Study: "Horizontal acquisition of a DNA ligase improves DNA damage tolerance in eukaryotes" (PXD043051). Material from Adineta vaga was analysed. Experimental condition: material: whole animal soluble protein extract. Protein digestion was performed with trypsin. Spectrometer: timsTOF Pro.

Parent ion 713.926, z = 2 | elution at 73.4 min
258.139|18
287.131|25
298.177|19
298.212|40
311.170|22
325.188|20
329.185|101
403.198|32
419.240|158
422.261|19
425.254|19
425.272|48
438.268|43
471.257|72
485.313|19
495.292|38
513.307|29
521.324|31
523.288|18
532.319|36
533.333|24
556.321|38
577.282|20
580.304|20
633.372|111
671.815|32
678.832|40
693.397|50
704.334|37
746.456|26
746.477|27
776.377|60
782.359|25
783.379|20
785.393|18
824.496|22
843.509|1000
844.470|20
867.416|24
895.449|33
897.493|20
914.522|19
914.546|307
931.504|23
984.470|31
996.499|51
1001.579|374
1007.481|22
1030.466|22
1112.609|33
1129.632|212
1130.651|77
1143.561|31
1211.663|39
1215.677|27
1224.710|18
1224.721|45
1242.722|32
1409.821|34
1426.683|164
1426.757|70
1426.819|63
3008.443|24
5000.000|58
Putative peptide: AIIQSAPLTIPFR
Assignment confidence: fair, 70%
Lower-ranked matches: AIIQSAPITIPFR, speculative, 30%
These differ only by I and L, which have the same mass.
Peak assignments (best match):
mz,ion
843.509,y7
1001.579,y9
914.546,y8
1129.632,y10
419.240,y3
633.372,y5
298.212,b3
495.292,b5-H2O
556.321,y10-H2O++
532.319,y4
1112.609,y10-NH3
1242.722,y11
513.307,b5
746.456,y6
422.261,y7++
1224.710,y11-H2O